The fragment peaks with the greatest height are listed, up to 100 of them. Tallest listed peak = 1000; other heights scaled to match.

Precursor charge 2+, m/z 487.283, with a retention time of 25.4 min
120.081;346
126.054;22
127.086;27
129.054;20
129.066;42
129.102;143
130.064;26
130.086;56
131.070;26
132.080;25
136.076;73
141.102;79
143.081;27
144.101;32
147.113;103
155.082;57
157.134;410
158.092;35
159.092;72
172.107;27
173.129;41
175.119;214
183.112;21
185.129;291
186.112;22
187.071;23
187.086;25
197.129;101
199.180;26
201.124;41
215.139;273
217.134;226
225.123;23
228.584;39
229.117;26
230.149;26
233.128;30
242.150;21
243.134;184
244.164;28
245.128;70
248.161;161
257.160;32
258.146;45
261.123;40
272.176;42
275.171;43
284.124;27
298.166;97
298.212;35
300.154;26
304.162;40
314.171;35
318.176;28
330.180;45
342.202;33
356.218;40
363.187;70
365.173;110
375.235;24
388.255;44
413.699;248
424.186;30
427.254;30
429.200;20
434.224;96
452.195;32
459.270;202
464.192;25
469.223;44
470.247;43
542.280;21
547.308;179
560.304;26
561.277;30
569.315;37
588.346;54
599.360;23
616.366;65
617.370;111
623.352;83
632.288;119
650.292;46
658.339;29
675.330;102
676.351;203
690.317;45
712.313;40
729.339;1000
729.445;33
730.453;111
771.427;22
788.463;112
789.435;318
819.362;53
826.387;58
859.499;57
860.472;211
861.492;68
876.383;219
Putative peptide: LALELADTK (confidence 99%)
Monoisotopic mass: 972.5492 Da
Taxon: Homo sapiens
Precursor neutral mass: 972.551 Da
Annotation:
  157.134 a2
  789.435 y7
  185.129 b2
  860.472 y8
  676.351 y6
  547.308 y5
  248.161 y2
  129.102 y1-H2O
  147.113 y1
  434.224 y4
  363.187 y3
  130.086 y1-NH3
  356.218 int. LEL
  298.212 b3
  314.171 int. ALE
  427.254 b4
  658.339 y6-H2O
  230.149 y2-H2O
  300.154 int. LAD
  771.427 y7-H2O
  429.200 int. ELAD

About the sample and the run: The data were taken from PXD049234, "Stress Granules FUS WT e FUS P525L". Source species: Homo sapiens. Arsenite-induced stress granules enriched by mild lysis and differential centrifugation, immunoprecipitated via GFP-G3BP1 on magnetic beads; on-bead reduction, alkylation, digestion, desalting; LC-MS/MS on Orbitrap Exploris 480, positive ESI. Sample conditions: material: stress granule immunoprecipitate; genotype: FUS P525L; treatment: anti-GFP pull-down (GFP-G3BP1); stress: sodium arsenite 0.5 mM. The proteins were cleaved with trypsin. Fragment spectra were generated by HCD and measured on Orbitrap Exploris 480.